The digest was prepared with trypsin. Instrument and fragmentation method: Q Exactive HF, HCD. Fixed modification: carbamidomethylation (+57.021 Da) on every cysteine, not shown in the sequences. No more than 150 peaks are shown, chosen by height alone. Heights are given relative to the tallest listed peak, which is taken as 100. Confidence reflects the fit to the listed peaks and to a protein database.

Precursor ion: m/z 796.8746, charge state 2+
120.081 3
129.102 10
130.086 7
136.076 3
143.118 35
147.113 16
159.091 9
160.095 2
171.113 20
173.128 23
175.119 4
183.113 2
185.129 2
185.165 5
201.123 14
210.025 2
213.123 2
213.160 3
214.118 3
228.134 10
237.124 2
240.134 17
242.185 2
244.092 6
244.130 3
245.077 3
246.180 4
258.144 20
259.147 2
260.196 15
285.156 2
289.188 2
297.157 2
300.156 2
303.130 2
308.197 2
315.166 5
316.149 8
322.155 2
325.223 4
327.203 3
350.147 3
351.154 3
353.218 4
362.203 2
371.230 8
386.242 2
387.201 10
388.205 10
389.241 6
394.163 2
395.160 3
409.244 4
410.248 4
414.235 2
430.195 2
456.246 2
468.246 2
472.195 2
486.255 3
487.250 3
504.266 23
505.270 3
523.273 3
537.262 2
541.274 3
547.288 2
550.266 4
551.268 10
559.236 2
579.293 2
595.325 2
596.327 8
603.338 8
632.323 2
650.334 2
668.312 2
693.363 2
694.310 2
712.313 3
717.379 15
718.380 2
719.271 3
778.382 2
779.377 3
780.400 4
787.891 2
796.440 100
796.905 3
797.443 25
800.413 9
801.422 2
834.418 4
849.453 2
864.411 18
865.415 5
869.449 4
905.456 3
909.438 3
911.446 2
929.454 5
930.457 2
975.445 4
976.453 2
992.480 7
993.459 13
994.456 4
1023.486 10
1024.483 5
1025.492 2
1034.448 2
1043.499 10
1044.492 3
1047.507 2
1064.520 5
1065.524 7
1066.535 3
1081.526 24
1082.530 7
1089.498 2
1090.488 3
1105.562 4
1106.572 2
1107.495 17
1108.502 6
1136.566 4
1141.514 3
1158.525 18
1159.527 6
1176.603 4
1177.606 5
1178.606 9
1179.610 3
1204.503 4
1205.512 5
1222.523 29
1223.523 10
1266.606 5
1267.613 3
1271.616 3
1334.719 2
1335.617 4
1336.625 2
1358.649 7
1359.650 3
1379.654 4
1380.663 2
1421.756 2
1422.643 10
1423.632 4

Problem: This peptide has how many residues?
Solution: Residue count: 14.

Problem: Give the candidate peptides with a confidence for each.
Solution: GISLDNEM[Oxidation]NVDELK (confidence 99%)

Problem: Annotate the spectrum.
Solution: y1-H2O 129.102; y1-NH3 130.086; a2 143.118; y1 147.113; b2 171.113; internal IS-CO 173.128; internal IS-H2O 183.113; internal IS 201.123; internal NV 214.118; b3-H2O 240.134; y2-H2O 242.185; internal NE 244.092; internal DE 245.077; b3 258.144; b3 M+1 259.147; y2 260.196; internal SLD 316.149; b4-H2O 353.218; b4 371.230; y3 389.241; internal SLDN 430.195; b5-H2O 468.246; b5 486.255; y4 504.266; y4 M+1 505.270; y5 603.338; y11++ 668.312; b7-NH3 712.313; y6 717.379; y6 M+1 718.380; y7-CH4SO 800.413; y7-CH4SO M+1 801.422; y7 864.411; y7 M+1 865.415; y8-CH4SO 929.454; y8-CH4SO M+1 930.457; y8-H2O 975.445; y8-H2O M+1 976.453; y8 993.459; y8 M+1 994.456; b10-CH4SO 1025.492; y9-CH4SO 1043.499; b10 1089.498; y9-NH3 1090.488; y9 1107.495; y9 M+1 1108.502; y10-CH4SO 1158.525; y10-CH4SO M+1 1159.527; b11 1204.503; y10-NH3 1205.512; y10 1222.523; y10 M+1 1223.523; y11-CH4SO 1271.616; y11 1335.617; y11 M+1 1336.625; y12-CH4SO 1358.649; y12-CH4SO M+1 1359.650; y12 1422.643

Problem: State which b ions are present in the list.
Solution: b2, b3, b4, b5, b10 and b11.

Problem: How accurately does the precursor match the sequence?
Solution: From the calculated m/z, 796.8773, an error of -3.3 ppm follows.

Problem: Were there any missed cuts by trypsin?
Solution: None present.

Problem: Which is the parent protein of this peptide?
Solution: Pyruvate, phosphate dikinase (ppdK, D8DWY7), residues 176 to 189.